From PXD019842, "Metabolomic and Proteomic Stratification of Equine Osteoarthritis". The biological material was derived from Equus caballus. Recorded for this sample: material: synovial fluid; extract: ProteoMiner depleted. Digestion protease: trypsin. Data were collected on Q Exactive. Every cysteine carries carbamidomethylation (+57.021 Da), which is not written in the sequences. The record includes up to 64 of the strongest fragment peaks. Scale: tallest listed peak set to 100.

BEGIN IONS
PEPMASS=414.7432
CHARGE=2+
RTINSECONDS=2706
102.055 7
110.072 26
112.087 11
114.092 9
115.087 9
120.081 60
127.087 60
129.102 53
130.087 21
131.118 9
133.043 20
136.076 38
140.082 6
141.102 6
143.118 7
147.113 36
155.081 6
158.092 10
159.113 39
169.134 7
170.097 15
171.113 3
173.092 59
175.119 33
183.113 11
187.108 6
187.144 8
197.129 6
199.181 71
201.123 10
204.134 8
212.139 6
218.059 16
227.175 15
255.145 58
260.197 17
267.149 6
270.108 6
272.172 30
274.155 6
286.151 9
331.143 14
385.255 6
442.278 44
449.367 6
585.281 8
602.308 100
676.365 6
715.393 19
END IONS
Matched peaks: y1 +R = 175.119; y2 +P = 272.172; y3 +L = 385.255; y4 +G = 442.278; y5 +C = 602.308; y6 +I = 715.393; b2 +LI = 227.175; y1-NH3 = 158.092; y2-NH3 = 255.145; y5-NH3 = 585.281; a2 = 199.181; int ICG = 331.143; imm R-NH3 = 112.087; imm C(cam) = 133.043
Candidates, best first: {"LICGLPR": 0.99}
Modified residues: only the fixed ones; Chemical formula: C36H65N11O9S; Calculated mass: 827.4687 Da; Cleavages seen: 6 of 6; Taxon: Equus caballus; Precursor neutral mass: 827.472 Da